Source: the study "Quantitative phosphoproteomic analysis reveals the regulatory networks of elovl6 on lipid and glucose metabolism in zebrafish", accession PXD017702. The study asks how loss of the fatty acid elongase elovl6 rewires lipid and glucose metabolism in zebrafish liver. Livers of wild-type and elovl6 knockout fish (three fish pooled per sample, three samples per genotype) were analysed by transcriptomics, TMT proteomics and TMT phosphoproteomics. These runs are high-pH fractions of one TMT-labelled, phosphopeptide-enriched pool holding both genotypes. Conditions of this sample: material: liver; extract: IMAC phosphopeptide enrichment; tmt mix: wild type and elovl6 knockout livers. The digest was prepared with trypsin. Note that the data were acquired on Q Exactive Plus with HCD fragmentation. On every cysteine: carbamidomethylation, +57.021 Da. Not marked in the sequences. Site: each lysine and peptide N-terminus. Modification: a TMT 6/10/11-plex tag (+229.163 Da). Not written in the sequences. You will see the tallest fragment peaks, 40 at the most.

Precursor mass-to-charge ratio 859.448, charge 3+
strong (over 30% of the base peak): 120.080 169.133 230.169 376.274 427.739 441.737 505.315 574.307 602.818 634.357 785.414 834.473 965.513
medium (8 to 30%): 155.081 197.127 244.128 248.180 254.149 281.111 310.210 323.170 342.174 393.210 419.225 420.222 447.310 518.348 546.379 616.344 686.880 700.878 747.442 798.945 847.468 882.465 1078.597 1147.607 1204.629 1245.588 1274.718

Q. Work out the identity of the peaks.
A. y1+ at 376.27, y2+ at 505.32, y3+ at 634.36, y4+ at 747.44, y5+ at 834.47, y6+ at 965.51, y7+ at 1078.60, y9+ at 1274.72, y13++ at 798.95, y14++ at 847.47, b9+ at 1245.59, y3-H2O+ at 616.34, b5-H3PO4+ at 785.41, b6-H3PO4+ at 882.47, b9-H3PO4+ at 1147.61, b10-H3PO4+ at 1204.63, internal GP at 155.08, internal PV-CO at 169.13, internal PV at 197.13, internal GPV at 254.15, internal PVI at 310.21, internal PPAG at 323.17, internal PPPAG at 420.22, whole tag at 230.17

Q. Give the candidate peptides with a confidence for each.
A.
1) QMNLS(ph)PPPAGPVIMSIEEK [99%]

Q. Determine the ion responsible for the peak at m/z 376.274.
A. m/z 376.274 is labelled y1+, which refers to the last residue (K), charge 1+.